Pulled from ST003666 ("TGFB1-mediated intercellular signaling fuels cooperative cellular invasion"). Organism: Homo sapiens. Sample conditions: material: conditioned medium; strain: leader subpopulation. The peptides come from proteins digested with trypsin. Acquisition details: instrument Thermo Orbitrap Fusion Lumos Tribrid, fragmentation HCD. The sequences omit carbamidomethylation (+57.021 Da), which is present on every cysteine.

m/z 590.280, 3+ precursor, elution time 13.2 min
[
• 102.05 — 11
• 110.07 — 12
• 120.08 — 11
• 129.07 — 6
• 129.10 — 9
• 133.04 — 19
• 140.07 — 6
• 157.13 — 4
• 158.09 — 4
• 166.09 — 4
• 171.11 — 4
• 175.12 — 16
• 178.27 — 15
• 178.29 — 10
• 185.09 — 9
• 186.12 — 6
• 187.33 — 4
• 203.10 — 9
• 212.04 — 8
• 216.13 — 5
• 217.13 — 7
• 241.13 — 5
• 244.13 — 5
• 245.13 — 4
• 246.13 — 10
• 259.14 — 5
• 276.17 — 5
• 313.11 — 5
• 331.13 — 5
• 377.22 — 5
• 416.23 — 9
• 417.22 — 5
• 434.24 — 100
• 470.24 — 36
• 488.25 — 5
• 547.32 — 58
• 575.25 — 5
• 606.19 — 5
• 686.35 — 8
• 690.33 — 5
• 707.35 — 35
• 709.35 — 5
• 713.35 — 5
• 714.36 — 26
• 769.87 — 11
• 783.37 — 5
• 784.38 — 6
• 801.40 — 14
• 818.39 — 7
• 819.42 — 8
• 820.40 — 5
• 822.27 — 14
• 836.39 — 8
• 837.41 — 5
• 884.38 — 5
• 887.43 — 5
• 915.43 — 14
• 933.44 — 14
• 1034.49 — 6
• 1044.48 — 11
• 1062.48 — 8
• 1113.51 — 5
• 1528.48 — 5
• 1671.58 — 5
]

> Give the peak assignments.
- y1+, 175.12
- y2+, 276.17
- y3+, 377.22
- y4+, 434.24
- y5+, 547.32
- y6+, 707.35
- y7+, 836.39
- y13++, 769.87
- y14++, 820.40
- b4+, 488.25
- b8+, 933.44
- b9+, 1062.48
- y1-NH3+, 158.09
- y2-NH3+, 259.14
- y4-H2O+, 416.23
- b4-H2O+, 470.24
- b6-H2O+, 714.36
- b7-H2O+, 801.40
- b8-H2O+, 915.43
- b9-H2O+, 1044.48
- a1+, 102.05
- a2+, 203.10
- a9+, 1034.49
- internal-LG, 171.11
- internal-PF-CO, 217.13
- internal-PF, 245.13
- internal-SNE-H2O, 313.11
- internal-SNE, 331.13
- internal-PFSNE, 575.25
- F immonium, 120.08
- C(cam) immonium, 133.04

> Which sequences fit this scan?
ETTRPFSNECLGTTR (high, 99%)

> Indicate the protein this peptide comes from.
Peptidyl-glycine alpha-amidating monooxygenase (PAM, P19021), residues 33 to 47.

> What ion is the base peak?
The peak at m/z 434.24 is the ion y4+, which here means the last 4 residues (GTTR), charge 1+.

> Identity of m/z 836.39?
The signal at m/z 836.39 corresponds to y7+, namely the last 7 residues (ECLGTTR), charge 1+.